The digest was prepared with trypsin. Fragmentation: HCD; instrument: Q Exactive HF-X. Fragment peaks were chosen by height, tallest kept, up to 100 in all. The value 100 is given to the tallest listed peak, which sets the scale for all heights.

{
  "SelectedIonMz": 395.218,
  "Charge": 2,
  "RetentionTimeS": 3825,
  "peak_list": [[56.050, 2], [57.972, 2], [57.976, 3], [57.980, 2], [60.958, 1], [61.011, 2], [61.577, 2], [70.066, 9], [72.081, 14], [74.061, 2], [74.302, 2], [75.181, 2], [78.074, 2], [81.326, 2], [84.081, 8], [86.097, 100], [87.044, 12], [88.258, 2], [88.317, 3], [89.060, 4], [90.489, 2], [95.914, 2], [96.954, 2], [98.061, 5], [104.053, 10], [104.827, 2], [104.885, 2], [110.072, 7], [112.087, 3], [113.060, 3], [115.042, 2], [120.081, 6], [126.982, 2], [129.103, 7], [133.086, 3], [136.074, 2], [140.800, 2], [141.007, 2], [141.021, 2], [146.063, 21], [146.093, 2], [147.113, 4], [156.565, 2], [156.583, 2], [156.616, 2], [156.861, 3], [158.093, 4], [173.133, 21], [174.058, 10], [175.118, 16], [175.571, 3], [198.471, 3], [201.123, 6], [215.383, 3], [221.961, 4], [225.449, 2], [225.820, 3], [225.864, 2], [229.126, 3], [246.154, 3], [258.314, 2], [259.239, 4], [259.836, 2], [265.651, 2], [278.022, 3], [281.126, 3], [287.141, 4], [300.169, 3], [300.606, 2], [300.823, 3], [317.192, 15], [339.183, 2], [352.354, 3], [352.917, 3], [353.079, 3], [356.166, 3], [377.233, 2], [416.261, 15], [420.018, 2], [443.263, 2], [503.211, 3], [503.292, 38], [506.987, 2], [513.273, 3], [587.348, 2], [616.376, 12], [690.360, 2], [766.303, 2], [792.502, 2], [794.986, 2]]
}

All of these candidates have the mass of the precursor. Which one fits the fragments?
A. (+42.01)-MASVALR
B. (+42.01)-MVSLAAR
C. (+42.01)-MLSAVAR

Answer: C ((+42.01)-MLSAVAR).

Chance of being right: 0.90
Runners-up: (+42.01)-MLSVAAR (prob. 0.10)
Assigned peaks (first sequence): [(72.081, "Imm-V"), (86.097, "Imm-L/I"), (104.053, "Imm-M"), (112.087, "Imm-R-NH3"), (146.063, "a1"), (158.093, "y1-NH3"), (174.058, "b1"), (175.118, "y1"), (201.123, "internal LS"), (229.126, "y2-NH3"), (246.154, "y2"), (287.141, "b2"), (356.166, "b3-H2O"), (416.261, "y4"), (503.292, "y5"), (616.376, "y6")]